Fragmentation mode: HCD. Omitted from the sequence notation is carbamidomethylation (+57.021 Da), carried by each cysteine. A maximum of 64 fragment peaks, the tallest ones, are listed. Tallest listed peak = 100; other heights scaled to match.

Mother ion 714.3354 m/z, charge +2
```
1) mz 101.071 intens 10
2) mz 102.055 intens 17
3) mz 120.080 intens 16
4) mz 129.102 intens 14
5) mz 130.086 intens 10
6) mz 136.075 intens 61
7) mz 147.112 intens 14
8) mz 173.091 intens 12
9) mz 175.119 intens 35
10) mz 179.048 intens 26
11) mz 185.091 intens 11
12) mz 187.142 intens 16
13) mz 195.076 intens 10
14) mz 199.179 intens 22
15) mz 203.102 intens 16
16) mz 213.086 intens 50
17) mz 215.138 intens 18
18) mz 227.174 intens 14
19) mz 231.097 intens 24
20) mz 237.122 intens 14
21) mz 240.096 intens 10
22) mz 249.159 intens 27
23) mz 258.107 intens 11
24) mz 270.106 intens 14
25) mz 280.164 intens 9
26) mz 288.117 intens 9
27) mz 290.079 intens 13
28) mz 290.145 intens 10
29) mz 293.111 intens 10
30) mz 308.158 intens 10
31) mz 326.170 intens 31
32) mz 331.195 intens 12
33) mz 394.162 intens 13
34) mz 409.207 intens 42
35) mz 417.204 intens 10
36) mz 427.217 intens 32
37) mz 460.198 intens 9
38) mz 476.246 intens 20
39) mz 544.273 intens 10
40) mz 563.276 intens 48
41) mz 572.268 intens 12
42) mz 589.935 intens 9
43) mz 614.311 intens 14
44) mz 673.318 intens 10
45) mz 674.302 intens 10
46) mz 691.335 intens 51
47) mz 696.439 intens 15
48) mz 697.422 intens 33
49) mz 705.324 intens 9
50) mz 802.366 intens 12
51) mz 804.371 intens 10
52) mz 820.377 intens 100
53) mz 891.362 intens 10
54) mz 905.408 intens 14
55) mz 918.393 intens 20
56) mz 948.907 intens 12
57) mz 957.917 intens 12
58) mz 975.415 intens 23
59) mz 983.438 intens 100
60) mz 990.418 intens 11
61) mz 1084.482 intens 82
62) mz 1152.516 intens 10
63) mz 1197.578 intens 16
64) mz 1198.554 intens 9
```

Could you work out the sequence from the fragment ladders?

With m/z 714.3354 and charge 2+, the precursor has a neutral mass of 1426.656 Da.

y series from the C-terminal end, starting value H2O + H+ (19.018):
y1 175.119: +156.101 = R
y2 290.145: +115.026 = D
y4 476.246: +186.101 = a gap, perhaps S + V
y5 563.276: +87.030 = S
y6 691.335: +128.059 = Q
y7 820.377: +129.042 = E
y8 983.438: +163.061 = Y
y9 1084.482: +101.044 = T
y10 1197.578: +113.096 = L/I
Mass difference, last y ion to MH+: 230.09 = a gap, perhaps E + T

These steps get as far as {230.09}LTYEQS{186.101}DR, leaving the gaps open. I and L are not distinguished.

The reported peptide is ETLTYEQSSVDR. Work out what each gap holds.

Gap 230.09 -> ET (230.090)
Gap 186.101 -> SV (186.100)
Calculated mass 1426.658 Da; observed 1426.656 Da.

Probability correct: 99%
Peak assignments: 175.119 y1, 290.145 y2, 476.246 y4, 563.276 y5, 691.335 y6, 820.377 y7, 983.438 y8, 1084.482 y9, 1197.578 y10, 231.097 b2, 673.318 y6-H2O, 674.302 y6-NH3, 802.366 y7-H2O, 213.086 b2-H2O, 326.170 b3-H2O, 427.217 b4-H2O, 102.055 a1, 203.102 a2, 705.324 precursor-H2O^2, 187.142 internal-TL-CO, 215.138 internal-TL, 240.096 internal-EQ-H2O, 258.107 internal-EQ, 293.111 internal-YE, 394.162 internal-TYE, 101.071 immonium Q, 136.075 immonium Y